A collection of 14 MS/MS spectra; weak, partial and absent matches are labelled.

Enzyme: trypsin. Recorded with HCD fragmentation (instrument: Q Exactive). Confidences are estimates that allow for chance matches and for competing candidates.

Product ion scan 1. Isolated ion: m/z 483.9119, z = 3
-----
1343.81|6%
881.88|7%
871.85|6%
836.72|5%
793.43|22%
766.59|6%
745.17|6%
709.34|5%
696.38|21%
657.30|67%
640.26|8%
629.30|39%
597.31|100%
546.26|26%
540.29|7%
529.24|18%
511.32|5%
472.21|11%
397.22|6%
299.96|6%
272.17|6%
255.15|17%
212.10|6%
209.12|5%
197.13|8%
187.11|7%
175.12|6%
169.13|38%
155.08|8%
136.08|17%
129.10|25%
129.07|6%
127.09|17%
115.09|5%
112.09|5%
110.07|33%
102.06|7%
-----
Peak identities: 102.06 -> Imm-E, 112.09 -> Imm-R-17, 127.09 -> internal GP-28, 155.08 -> internal GP, 169.13 -> internal PV-28, 175.12 -> y1, 197.13 -> internal PV, 212.10 -> internal PN, 255.15 -> y2-17, 272.17 -> y2, 397.22 -> y8^2, 472.21 -> b4, 529.24 -> b5, 540.29 -> y5, 597.31 -> y6, 629.30 -> b13-18^2, 640.26 -> b6-17, 657.30 -> b6, 696.38 -> y7, 793.43 -> y8
Suggested sequence: RGED[+14.0157]GQPVGGPNPR (40%); alternatively RGE[+14.0157]DGQPVGGPNPR (30%); alternatively R[+14.0157]GEDGQPVGGPNPR (20%)
The doubt is over which residue is modified.

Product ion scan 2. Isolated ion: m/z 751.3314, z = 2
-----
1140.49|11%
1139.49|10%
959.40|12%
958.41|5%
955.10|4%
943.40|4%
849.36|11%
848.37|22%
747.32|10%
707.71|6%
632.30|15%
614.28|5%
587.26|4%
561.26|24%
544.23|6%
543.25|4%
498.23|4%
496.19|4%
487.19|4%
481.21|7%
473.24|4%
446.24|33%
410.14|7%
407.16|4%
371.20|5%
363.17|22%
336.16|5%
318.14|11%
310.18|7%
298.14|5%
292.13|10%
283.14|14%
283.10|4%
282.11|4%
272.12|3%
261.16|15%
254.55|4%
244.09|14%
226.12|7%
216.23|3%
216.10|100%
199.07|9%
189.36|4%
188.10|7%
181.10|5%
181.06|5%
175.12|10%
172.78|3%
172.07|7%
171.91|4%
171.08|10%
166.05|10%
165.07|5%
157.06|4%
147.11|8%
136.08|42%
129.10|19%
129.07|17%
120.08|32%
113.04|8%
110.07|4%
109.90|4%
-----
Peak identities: 120.08 -> Imm-F, 129.10 -> y1-18, 136.08 -> Imm-Y, 147.11 -> y1, 188.10 -> a2, 199.07 -> b2-17, 216.10 -> b2, 244.09 -> internal AN[+0.9840]G, 261.16 -> y2, 292.13 -> internal YQ, 363.17 -> b3, 446.24 -> y4, 544.23 -> y5-17, 561.26 -> y5, 632.30 -> y6, 747.32 -> y7, 848.37 -> y8, 959.40 -> y9-17, 1139.49 -> y10, 1140.49 -> y10 M+1
Suggested sequence: TNFYQTDAN[+0.9840]GQNK (99%)
Formula: C63H92N18O25; Monoisotopic mass: 1500.6481 Da; Stretches of unproven order: T1-N2, Y4-Q5, G10-Q11

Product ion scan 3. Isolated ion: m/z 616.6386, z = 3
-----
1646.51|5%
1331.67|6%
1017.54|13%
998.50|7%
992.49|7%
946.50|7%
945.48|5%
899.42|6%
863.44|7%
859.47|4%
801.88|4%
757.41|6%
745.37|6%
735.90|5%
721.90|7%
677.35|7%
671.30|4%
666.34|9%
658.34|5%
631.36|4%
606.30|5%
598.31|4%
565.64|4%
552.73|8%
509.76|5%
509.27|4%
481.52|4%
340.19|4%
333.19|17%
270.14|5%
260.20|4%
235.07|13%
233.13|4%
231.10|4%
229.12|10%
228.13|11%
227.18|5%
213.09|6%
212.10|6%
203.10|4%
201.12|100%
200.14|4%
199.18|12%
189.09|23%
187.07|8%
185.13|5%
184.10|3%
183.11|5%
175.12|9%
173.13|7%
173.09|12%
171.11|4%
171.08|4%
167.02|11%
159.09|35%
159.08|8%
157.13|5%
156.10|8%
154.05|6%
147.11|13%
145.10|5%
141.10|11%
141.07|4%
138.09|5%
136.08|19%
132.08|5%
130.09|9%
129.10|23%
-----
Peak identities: 129.10 -> y1-18, 130.09 -> y1-17, 147.11 -> y1, 159.09 -> Imm-W, 201.12 -> a2, 229.12 -> b2, 333.19 -> y2, 340.19 -> internal PNK, 606.30 -> y4, 666.34 -> y11^2, 677.35 -> y5, 863.44 -> y7, 992.49 -> y8, 1331.67 -> y11
Suggested sequence: DIGETPNKESVASWWK with an M+1 precursor (98%)
Formula: C83H123N21O27; Monoisotopic mass: 1845.8897 Da; Stretches of unproven order: D1-I2, G3-T5, P6-K8, S10-V11, S13-W14

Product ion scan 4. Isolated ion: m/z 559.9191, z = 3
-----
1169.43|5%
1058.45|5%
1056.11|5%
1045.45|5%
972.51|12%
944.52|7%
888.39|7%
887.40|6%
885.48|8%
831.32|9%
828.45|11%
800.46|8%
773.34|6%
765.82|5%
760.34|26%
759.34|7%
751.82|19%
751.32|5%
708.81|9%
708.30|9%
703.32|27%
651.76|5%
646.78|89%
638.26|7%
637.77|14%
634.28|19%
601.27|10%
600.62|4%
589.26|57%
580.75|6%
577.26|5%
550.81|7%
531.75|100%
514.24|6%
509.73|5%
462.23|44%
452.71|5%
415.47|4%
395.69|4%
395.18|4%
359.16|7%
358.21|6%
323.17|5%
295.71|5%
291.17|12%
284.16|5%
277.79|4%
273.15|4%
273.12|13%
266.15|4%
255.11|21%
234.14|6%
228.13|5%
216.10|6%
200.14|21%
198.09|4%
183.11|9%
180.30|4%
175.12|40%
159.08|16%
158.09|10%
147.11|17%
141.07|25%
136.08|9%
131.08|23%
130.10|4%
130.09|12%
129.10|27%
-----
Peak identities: 131.08 -> a2, 141.07 -> b2-18, 158.09 -> y1-17, 159.08 -> b2, 175.12 -> y1, 198.09 -> internal TN-18, 200.14 -> internal NI-28, 216.10 -> internal TN, 228.13 -> internal NI, 255.11 -> b3-18, 273.12 -> b3, 395.69 -> y7^2, 452.71 -> y8^2, 462.23 -> y4, 531.75 -> y10^2, 577.26 -> y5, 580.75 -> y11-17^2, 589.26 -> y11^2, 634.28 -> y6, 637.77 -> y12-18^2, 638.26 -> y12-17^2, 646.78 -> y12^2, 703.32 -> y13^2, 751.82 -> y14-17^2, 760.34 -> y14^2, 887.40 -> y8-17
Suggested sequence: GTNIDDGTNRGDGSE[+14.0157]R (85%)
Formula: C63H104N24O30; Monoisotopic mass: 1676.7350 Da; Stretches of unproven order: G1-T2, G7-T8, G13-E15

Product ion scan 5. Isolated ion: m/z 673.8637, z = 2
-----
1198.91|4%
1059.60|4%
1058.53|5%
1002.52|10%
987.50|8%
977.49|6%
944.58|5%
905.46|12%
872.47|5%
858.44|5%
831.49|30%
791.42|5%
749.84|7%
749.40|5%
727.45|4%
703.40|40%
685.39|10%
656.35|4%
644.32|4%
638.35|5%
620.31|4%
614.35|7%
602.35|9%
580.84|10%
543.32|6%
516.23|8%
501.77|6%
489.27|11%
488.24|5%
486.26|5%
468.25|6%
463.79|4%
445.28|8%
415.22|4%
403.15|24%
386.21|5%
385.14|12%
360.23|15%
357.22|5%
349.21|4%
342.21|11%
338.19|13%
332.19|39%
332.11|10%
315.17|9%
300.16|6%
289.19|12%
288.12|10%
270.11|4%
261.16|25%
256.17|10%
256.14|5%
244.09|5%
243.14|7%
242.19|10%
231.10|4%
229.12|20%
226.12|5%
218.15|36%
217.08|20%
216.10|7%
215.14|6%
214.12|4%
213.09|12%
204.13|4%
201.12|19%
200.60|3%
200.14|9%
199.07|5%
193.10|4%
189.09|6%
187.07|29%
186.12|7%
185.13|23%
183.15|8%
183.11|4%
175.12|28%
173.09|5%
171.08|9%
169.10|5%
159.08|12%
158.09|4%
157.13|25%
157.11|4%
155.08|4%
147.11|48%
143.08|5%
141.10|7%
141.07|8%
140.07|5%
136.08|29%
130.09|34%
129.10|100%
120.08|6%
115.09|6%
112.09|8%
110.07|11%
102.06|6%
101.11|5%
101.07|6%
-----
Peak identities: 101.11 -> Imm-K, 102.06 -> Imm-E, 129.10 -> y1-18, 130.09 -> y1-17, 147.11 -> y1, 159.08 -> a2, 187.07 -> b2, 200.14 -> y2-18, 201.12 -> y2-17, 214.12 -> internal AAA, 218.15 -> y2, 270.11 -> b3-18, 288.12 -> b3, 289.19 -> y3, 332.11 -> internal DTD, 360.23 -> y4, 385.14 -> b4-18, 403.15 -> b4, 463.79 -> y9-18^2, 489.27 -> y5, 516.23 -> b5, 580.84 -> y11^2, 602.35 -> y6, 638.35 -> y12^2, 644.32 -> b6, 685.39 -> y7-18, 703.40 -> y7, 831.49 -> y8, 944.58 -> y9, 987.50 -> b9, 1058.53 -> b10, 1059.60 -> y10
Suggested sequence: ADTDLKTLEAAAK (99%)
Formula: C57H99N15O22; Monoisotopic mass: 1345.7089 Da; Stretches of unproven order: none

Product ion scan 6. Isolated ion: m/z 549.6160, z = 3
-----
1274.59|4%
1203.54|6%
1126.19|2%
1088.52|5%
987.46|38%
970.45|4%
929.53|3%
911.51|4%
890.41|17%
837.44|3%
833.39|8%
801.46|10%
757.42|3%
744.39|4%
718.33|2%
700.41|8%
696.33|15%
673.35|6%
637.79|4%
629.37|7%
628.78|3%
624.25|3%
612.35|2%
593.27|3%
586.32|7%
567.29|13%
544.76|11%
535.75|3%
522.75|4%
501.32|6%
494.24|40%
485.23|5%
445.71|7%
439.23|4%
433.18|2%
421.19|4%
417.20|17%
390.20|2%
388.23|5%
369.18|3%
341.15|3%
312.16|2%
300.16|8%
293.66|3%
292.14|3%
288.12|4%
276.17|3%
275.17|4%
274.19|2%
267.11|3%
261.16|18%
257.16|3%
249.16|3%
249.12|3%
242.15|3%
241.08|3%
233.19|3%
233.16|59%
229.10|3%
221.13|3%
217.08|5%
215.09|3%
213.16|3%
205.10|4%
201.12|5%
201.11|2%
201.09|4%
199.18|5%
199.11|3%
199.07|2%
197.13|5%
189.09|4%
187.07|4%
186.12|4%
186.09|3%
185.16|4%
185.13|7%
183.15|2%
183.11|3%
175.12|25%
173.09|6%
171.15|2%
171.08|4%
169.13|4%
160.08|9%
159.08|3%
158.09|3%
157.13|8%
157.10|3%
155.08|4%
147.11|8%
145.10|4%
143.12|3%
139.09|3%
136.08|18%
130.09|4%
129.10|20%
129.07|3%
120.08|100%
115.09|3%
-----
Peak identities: 158.09 -> y1-17, 175.12 -> y1, 205.10 -> a2, 215.09 -> b2-18, 257.16 -> y2-17, 274.19 -> y2, 388.23 -> y3, 433.18 -> b4, 501.32 -> y4, 612.35 -> y5-17, 629.37 -> y5, 700.41 -> y6, 801.46 -> y7, 911.51 -> y8-18, 929.53 -> y8
Suggested sequence: MTAEANVQTAQINVR with an M+1 precursor (90%)
Formula: C67H116N22O24S; Monoisotopic mass: 1644.8254 Da; Stretches of unproven order: M1-E4, A5-V7

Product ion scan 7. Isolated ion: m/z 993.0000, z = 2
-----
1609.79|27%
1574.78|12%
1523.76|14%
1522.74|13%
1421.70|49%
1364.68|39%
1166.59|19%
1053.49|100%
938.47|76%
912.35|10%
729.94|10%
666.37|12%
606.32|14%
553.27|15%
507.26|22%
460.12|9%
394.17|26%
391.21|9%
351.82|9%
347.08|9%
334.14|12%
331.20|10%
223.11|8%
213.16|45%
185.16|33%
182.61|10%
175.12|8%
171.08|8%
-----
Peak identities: 175.12 -> y1, 185.16 -> a2, 213.16 -> b2, 553.27 -> y4, 938.47 -> y8, 1053.49 -> y9, 1166.59 -> y10, 1364.68 -> y12, 1421.70 -> y13, 1522.74 -> y14, 1523.76 -> y14 M+1, 1609.79 -> y15
Suggested sequence: VLYSTGPTIN[+0.9840]GTNLYQSR (99%)
Formula: C87H137N23O30; Monoisotopic mass: 1983.9902 Da; Stretches of unproven order: V1-L2, P7-T8, G11-L14, Y15-S17

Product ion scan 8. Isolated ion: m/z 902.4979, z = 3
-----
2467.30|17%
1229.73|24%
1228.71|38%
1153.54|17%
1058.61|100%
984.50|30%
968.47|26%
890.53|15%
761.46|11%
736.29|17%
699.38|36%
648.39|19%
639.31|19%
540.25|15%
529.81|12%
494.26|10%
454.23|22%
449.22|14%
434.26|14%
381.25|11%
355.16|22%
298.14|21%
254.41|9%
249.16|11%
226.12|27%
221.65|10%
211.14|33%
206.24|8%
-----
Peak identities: 381.25 -> y7^2, 434.26 -> y4, 540.25 -> b5, 639.31 -> b6, 648.39 -> y6, 761.46 -> y7
Suggested sequence: ANPQEVTEQVAPLLGLPADITLTSVK with an M+1 precursor (60%)

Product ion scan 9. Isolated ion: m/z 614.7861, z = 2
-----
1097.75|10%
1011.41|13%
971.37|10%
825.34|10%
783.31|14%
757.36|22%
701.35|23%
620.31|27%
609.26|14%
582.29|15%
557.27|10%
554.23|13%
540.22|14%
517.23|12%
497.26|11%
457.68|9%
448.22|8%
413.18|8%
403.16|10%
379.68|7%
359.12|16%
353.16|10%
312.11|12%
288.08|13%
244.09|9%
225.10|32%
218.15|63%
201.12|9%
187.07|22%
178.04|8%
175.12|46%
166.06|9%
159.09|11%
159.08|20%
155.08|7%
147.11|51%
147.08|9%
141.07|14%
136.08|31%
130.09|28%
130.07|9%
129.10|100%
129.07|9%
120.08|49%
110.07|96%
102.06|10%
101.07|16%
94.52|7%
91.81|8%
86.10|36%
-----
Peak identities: 86.10 -> Imm-L/I, 110.07 -> Imm-H, 129.10 -> y1-18, 130.09 -> y1-17, 147.11 -> y1, 159.08 -> a2, 187.07 -> b2, 201.12 -> y2-17, 218.15 -> y2, 244.09 -> b3, 288.08 -> internal DGD, 312.11 -> internal HC[+71.0371], 359.12 -> b4, 403.16 -> internal C[+71.0371]LD, 540.22 -> internal DLHC[+71.0371], 609.26 -> b6, 620.31 -> y5, 757.36 -> y6, 783.31 -> b7, 1011.41 -> b9
Suggested sequence: ADGDLHC[+71.0371]LDAK (75%)

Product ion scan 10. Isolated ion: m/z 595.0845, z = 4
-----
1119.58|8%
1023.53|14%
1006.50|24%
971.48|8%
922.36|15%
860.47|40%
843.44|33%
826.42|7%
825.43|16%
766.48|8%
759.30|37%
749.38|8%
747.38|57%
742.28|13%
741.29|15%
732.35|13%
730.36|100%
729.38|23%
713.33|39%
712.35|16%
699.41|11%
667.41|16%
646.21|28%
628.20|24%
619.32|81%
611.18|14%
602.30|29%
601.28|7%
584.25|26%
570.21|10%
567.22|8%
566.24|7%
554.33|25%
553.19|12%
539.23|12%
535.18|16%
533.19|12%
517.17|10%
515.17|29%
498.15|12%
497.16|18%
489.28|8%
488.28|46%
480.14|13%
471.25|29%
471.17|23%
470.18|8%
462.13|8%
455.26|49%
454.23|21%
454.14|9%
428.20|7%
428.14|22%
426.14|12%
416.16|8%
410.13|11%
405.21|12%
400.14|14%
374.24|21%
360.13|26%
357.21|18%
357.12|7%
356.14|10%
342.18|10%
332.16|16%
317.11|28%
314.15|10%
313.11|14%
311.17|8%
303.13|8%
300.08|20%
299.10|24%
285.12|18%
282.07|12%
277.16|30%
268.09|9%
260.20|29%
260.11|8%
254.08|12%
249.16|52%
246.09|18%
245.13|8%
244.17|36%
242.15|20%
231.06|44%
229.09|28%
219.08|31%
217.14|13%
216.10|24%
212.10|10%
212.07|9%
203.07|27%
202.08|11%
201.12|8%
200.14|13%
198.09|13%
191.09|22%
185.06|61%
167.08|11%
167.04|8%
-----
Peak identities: no assignments
Suggested sequence: no reliable match

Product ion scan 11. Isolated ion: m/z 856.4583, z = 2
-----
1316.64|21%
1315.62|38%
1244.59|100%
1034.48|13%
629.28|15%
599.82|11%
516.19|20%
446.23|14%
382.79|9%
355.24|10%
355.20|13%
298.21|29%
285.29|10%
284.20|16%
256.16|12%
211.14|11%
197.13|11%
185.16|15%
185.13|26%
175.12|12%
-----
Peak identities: 175.12 -> y1, 185.13 -> b2, 211.14 -> internal PL, 284.20 -> internal ALV, 298.21 -> b3, 446.23 -> y4, 1244.59 -> y11, 1315.62 -> y12
Suggested sequence: LALVAPLGE[+14.0157]C[+57.0215]VEAAER (20%); alternatively LALVAPLGEC[+57.0215]VE[+14.0157]AAER (20%)
The doubt is over which residue is modified.

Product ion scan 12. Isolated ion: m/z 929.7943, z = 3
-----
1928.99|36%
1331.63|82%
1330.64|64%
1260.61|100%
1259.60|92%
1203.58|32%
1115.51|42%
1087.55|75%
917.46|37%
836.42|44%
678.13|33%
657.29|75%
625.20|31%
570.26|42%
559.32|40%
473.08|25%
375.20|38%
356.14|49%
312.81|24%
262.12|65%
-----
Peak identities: 262.12 -> internal FN, 356.14 -> internal PEE, 375.20 -> internal LFN, 559.32 -> b5, 570.26 -> y4, 657.29 -> y5, 917.46 -> y7, 1087.55 -> y9, 1259.60 -> y11, 1260.61 -> y11 M+1, 1330.64 -> y12, 1331.63 -> y12 M+1
Suggested sequence: ALFNLVTGGDPEELAGDGLFLSHEER with an M+1 precursor (90%)
Formula: C123H188N32O42; Monoisotopic mass: 2785.3559 Da; Stretches of unproven order: A1-L5, V6-L14, G16-D17, G18-L19, F20-L21, H23-R26

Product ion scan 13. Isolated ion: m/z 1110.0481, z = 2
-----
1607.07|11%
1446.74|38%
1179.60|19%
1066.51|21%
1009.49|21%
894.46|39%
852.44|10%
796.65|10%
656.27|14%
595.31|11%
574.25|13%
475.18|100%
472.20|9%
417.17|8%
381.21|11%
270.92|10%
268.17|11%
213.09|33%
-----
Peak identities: 213.09 -> internal PD, 268.17 -> internal VPA, 381.21 -> y3, 475.18 -> internal PDFD, 574.25 -> internal PDFDV, 595.31 -> y5, 656.27 -> b6-18, 894.46 -> y8, 1009.49 -> y9, 1066.51 -> y10, 1179.60 -> y11, 1446.74 -> y14
Suggested sequence: QAPDFDVPAVLGN[+0.9840]GEIVDSFK (90%)
Formula: C100H151N23O34; Monoisotopic mass: 2218.0794 Da; Stretches of unproven order: Q1-V7, P8-V10, G14-I16, V17-D18, S19-K21

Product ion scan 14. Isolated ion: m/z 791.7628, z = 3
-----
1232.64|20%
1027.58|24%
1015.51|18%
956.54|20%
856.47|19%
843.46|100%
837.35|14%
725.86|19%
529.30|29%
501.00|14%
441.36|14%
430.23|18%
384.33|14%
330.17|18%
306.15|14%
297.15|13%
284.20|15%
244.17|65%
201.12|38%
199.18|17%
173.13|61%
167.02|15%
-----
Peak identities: 173.13 -> a2, 201.12 -> b2, 244.17 -> y2, 330.17 -> b3, 430.23 -> y4, 529.30 -> y5, 843.46 -> y9, 856.47 -> b8, 956.54 -> y10, 1027.58 -> y11
Suggested sequence: SLEGLDKIGFDGLAIGGLSVGEPK with an M+1 precursor (90%)
Formula: C106H174N26O35; Monoisotopic mass: 2371.2635 Da; Stretches of unproven order: S1-L2, G4-I8, G9-L13, G16-S19, G21-E22, P23-K24